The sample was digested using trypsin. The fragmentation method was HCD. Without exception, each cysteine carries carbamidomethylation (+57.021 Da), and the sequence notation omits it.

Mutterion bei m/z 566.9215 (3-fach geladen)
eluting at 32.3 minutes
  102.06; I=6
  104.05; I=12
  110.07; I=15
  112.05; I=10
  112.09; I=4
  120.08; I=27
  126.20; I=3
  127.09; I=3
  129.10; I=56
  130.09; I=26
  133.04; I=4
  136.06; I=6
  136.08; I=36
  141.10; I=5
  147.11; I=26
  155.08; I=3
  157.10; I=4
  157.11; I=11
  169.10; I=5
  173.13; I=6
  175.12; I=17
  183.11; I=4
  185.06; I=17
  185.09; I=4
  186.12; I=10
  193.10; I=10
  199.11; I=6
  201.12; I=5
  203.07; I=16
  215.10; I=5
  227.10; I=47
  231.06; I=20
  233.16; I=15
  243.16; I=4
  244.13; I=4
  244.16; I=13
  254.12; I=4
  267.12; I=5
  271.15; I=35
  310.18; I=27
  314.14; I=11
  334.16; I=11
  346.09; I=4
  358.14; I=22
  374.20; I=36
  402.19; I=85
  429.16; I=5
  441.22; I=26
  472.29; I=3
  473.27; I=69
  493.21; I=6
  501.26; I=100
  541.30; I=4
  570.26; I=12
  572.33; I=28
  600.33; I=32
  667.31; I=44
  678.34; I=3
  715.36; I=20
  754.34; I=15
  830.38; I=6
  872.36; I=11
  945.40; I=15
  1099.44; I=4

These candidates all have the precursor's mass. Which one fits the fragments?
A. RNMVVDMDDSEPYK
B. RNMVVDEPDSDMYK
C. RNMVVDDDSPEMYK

RNMVVDDDSPEMYK, listed as C. Count of matched b and y ions: 8 for A, 9 for B and 15 for C.

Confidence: high
Assigned peaks: 147.11 -> y1; 310.18 -> y2; 441.22 -> y3; 570.26 -> y4; 667.31 -> y5; 334.16 -> y5^2+; 754.34 -> y6; 1099.44 -> y9; 271.15 -> b2; 402.19 -> b3; 501.26 -> b4; 600.33 -> b5; 715.36 -> b6; 830.38 -> b7; 945.40 -> b8; 129.10 -> y1-H2O; 130.09 -> y1-NH3; 254.12 -> b2-NH3; 243.16 -> a2; 374.20 -> a3; 473.27 -> a4; 572.33 -> a5; 157.10 -> internal SP-CO; 185.06 -> internal DS-H2O; 185.09 -> internal SP; 199.11 -> internal PE-CO; 203.07 -> internal DS; 215.10 -> internal VD; 227.10 -> internal PE; 231.06 -> internal DD; 314.14 -> internal SPE; 346.09 -> internal DDD; 358.14 -> internal PEM; 429.16 -> internal DSPE; 102.06 -> immonium E; 104.05 -> immonium M; 112.09 -> immonium R-NH3; 136.08 -> immonium Y